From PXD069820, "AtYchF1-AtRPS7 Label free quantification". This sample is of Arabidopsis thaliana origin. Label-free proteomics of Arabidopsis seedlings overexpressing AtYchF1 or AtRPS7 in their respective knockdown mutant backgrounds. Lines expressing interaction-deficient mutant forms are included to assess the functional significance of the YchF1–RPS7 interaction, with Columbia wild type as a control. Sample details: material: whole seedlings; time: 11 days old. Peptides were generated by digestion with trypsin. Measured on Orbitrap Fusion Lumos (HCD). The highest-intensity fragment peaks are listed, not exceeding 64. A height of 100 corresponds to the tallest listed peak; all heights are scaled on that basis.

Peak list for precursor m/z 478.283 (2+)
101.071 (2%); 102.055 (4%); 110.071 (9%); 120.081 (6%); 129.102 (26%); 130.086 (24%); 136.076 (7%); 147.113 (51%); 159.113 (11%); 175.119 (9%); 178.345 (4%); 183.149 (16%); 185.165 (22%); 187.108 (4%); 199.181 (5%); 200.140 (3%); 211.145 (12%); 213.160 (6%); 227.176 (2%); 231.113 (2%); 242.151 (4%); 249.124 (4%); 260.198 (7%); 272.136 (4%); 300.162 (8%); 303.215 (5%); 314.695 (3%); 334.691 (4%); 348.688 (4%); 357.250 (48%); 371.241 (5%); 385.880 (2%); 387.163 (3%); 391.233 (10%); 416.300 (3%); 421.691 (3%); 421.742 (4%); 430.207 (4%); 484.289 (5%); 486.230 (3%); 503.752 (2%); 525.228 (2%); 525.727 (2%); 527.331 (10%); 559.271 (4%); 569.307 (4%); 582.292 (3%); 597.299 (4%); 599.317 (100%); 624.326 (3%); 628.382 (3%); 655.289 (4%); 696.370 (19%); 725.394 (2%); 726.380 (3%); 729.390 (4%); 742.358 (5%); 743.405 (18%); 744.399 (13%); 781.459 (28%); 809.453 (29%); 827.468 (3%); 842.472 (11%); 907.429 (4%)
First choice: LVDRDPIK
Confidence: 0.99
Modifications: none
Chemical formula: C42H74N12O13
Matched intensity: 72%
Bond coverage: 7 of 7
Protein's organism: Arabidopsis thaliana
Precursor neutral mass: 954.551 Da
Peptide ends: one end was not made by the enzyme
Residues the ladder does not order: none
Peak assignments:
y1-H2O 129.102
y1-NH3 130.086
y1 147.113
int(PI-CO) 183.149
a2 185.165
int(PI) 211.145
b2 213.160
y2 260.198
int(DR) 272.136
b5++ 300.162
y5++ 314.695
b6++ 348.688
y3 357.250
int(DRD) 387.163
y7++ 421.742
b4 484.289
int(VDRD) 486.230
b5-NH3 582.292
b5 599.317
y5 628.382
b6 696.370
y6-H2O 725.394
y6-NH3 726.380
y6 743.405
a7 781.459
b7 809.453
y7 842.472